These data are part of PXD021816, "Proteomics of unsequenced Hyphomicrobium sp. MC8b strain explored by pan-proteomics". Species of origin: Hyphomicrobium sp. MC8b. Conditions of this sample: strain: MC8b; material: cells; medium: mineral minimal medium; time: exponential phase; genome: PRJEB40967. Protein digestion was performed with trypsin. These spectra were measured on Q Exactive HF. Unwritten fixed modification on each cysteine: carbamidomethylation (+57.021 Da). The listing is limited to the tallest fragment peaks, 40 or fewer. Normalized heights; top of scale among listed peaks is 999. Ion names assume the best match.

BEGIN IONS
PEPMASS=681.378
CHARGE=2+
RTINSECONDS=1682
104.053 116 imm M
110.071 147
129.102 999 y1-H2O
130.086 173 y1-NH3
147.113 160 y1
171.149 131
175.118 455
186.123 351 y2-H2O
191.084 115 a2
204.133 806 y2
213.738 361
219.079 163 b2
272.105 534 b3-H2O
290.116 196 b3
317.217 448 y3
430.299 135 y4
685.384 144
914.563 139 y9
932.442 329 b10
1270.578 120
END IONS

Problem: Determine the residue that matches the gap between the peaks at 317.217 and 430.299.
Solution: Delta = 113.082; match: leucine or isoleucine (L/I) (residue mass 113.084).

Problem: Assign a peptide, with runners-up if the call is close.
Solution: MSAASGKAEVIIGK
ID confidence: very high

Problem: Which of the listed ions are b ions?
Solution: b2, b3 and b10.